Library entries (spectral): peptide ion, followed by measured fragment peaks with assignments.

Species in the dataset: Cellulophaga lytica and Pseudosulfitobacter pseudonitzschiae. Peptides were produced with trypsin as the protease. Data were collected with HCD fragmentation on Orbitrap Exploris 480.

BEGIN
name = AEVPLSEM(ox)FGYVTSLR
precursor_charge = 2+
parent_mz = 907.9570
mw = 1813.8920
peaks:
pk 110.072 40
pk 129.102 40
pk 136.076 41 [Y immonium]
pk 173.092 84 [a2]
pk 175.119 80 [y1]
pk 183.150 208 [int(PL-28)]
pk 201.087 387 [b2]
pk 211.144 149 [int(PL)]
pk 298.177 102 [int(PLS)]
pk 300.156 70 [b3]
pk 375.233 72 [y3]
pk 397.208 39 [b4]
pk 409.210 36
pk 427.222 70 [int(PLSE)]
pk 476.284 156 [y4]
pk 574.256 37 [int(PLSEM(ox))]
pk 575.355 100 [y5]
pk 726.380 191 [y13-64^2+]
pk 738.422 55 [y6]
pk 749.374 92 [y13-18^2+]
pk 758.380 926 [y13^2+]
pk 758.880 999 [y13^2+ 13C]
pk 795.436 234 [y7]
pk 796.450 82
pk 807.917 80 [y14^2+]
pk 808.415 129 [y14^2+ 13C]
pk 864.411 39
pk 942.507 195 [y8]
pk 1025.535 80
pk 1036.514 36
pk 1078.563 41
pk 1089.539 119 [y9]
pk 1154.594 73
pk 1218.589 126 [y10]
pk 1241.612 149 [y11-64]
pk 1305.615 329 [y11]
pk 1418.698 67 [y12]
pk 1451.749 122 [y13-64]
pk 1515.751 161 [y13]
pk 1516.755 188 [y13 13C]
END
Reliability: 0.99

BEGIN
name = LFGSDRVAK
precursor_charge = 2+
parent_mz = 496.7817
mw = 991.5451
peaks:
pk 101.071 56
pk 120.081 287 [F immonium]
pk 129.066 46
pk 129.102 106 [y1-18]
pk 130.086 40 [y1-17]
pk 133.061 489
pk 136.076 30
pk 147.113 84 [y1]
pk 175.119 43
pk 233.165 426 [a2]
pk 261.160 93 [b2]
pk 271.105 39
pk 341.146 39
pk 366.704 51 [y7^2+]
pk 440.238 342 [y8^2+]
pk 454.233 35
pk 466.241 64
pk 473.324 51 [y4]
pk 476.284 74
pk 477.286 78
pk 479.266 33
pk 488.258 32
pk 579.326 70
pk 586.294 32
pk 590.374 34
pk 604.304 91
pk 650.362 105
pk 675.382 86 [y6]
pk 689.398 55
pk 714.390 67 [y7-18]
pk 715.375 53 [y7-17]
pk 721.406 71
pk 732.400 999 [y7]
pk 742.335 46
pk 749.385 85
pk 751.372 43
pk 846.450 62 [b8]
pk 865.456 63
pk 866.423 31
pk 879.469 386 [y8]
END
Reliability: 0.99

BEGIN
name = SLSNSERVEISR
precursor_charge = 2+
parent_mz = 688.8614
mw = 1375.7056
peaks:
pk 129.102 645
pk 130.086 147
pk 136.076 140
pk 147.113 349
pk 173.129 433 [a2]
pk 175.119 607 [y1]
pk 201.123 218 [b2]
pk 244.130 135
pk 245.127 155 [y2-17]
pk 260.197 309
pk 262.151 113 [y2]
pk 317.110 131
pk 375.236 302 [y3]
pk 380.227 209 [y6^2+]
pk 416.179 134
pk 503.317 135
pk 515.253 108
pk 541.297 112
pk 603.348 115 [y5]
pk 632.363 108
pk 670.327 177
pk 671.352 453
pk 673.857 269
pk 679.853 946 [precursor-18^2+]
pk 680.347 999 [precursor-17^2+]
pk 862.452 311
pk 958.499 175 [y8-17]
pk 961.537 218
pk 1002.490 399 [b9]
pk 1018.440 219
pk 1072.531 131 [y9-17]
pk 1115.571 133 [b10]
pk 1117.507 338
pk 1133.573 295
pk 1159.572 401 [y10-17]
pk 1202.606 248 [b11]
pk 1203.590 105
pk 1220.607 145
pk 1230.580 145
pk 1248.600 445
END
Reliability: 0.99

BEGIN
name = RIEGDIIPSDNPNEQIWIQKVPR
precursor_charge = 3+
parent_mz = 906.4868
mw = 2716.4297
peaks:
pk 100.761 63
pk 159.092 45 [W immonium]
pk 212.103 57 [int(NP)]
pk 272.172 304 [y2]
pk 341.146 61 [int(PNE)]
pk 371.241 166 [y3]
pk 399.235 47 [b3]
pk 414.163 107 [int(PSDN)]
pk 463.783 104 [y7^2+]
pk 469.204 59 [int(PNEQ)]
pk 499.336 98 [y4]
pk 571.284 143 [b5]
pk 627.394 210 [y5]
pk 684.368 197 [b6]
pk 740.479 196 [y6]
pk 745.912 53 [y12-17^2+]
pk 754.294 42
pk 754.424 255 [y12^2+]
pk 769.459 103 [a7]
pk 775.878 64 [b14^2+]
pk 797.453 999 [b7]
pk 811.446 108 [y13^2+]
pk 839.906 47 [b15^2+]
pk 882.356 82
pk 895.138 45
pk 896.448 62 [b16^2+]
pk 900.810 201 [precursor-17^3+]
pk 926.559 438 [y7]
pk 952.491 55 [y16-17^2+]
pk 961.002 193 [y16^2+]
pk 981.526 44
pk 995.444 47
pk 1039.642 187 [y8]
pk 1096.565 234 [b10]
pk 1167.699 141 [y9]
pk 1210.608 389 [b11]
pk 1223.642 60 [b21^2+]
pk 1296.745 63 [y10]
pk 1410.787 42 [y11]
pk 1507.839 57 [y12]
END
Reliability: 0.99

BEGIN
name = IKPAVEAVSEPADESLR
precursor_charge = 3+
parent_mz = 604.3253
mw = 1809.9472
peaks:
pk 102.055 123 [E immonium]
pk 129.102 383
pk 141.102 60 [int(PA-28)]
pk 159.092 193
pk 169.097 91 [int(PA)]
pk 175.119 53 [y1]
pk 199.072 39 [int(SE-18)]
pk 217.083 58 [int(SE)]
pk 232.141 68
pk 242.186 77 [b2]
pk 268.165 46 [int(PAV)]
pk 345.224 37
pk 355.216 53 [b7^2+]
pk 375.235 55 [y3]
pk 394.201 640 [y7^2+]
pk 397.209 95 [int(PAVE)]
pk 468.245 157 [int(PAVEA)]
pk 474.267 42
pk 494.209 42
pk 504.278 135 [y4]
pk 567.314 107 [int(PAVEAV)]
pk 589.295 59
pk 619.305 238 [y5]
pk 624.339 55
pk 638.387 41 [b6]
pk 654.345 41 [b13^2+]
pk 690.342 229 [y6]
pk 691.335 46
pk 704.322 110
pk 709.425 192 [b7]
pk 787.395 999 [y7]
pk 808.494 93 [b8]
pk 818.365 190
pk 877.516 68 [b9-18]
pk 895.528 55 [b9]
pk 916.438 89 [y8]
pk 1003.471 245 [y9]
pk 1004.461 136
pk 1006.558 48 [b10-18]
pk 1024.564 72 [b10]
END
Reliability: 0.99